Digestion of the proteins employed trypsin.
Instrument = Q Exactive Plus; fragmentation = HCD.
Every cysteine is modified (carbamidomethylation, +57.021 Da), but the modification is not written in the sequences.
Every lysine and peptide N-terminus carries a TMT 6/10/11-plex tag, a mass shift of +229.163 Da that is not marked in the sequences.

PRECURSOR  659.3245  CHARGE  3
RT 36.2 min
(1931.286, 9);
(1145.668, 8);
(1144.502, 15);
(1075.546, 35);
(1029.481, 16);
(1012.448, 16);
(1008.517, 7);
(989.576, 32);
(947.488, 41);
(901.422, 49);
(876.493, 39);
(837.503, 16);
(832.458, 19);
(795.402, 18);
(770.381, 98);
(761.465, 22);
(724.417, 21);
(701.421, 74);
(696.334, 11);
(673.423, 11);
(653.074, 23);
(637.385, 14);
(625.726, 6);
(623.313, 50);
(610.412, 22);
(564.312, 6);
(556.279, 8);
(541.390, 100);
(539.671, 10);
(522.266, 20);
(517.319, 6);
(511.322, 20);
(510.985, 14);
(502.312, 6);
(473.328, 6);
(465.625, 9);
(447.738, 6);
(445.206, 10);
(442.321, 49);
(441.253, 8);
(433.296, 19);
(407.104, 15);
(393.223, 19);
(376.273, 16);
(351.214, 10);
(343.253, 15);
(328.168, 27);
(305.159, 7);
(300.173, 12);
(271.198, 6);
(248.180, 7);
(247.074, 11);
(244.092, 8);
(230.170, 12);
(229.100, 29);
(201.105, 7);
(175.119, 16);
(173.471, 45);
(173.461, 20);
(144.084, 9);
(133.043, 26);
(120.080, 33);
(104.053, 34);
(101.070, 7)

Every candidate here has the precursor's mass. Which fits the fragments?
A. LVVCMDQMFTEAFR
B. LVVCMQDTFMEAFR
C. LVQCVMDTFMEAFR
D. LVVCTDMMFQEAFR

LVVCMDQMFTEAFR, labeled A.

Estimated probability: 99%
Fragment ions: y1 (175.119), y3 (393.223), y4 (522.266), y5 (623.313), y6 (770.381), y7 (901.422), y8 (1029.481), y9 (1144.502), b1 (343.253), b2 (442.321), b3 (541.390), b4 (701.421), b5 (832.458), b6 (947.488), b7 (1075.546), y2-NH3 (305.159), y8-NH3 (1012.448), a4 (673.423), internal DQ (244.092), internal MD (247.074), internal CMD (407.104), Imm-Q (101.070), Imm-M (104.053), Imm-F (120.080), Imm-C(cam) (133.043), cleaved tag (230.170)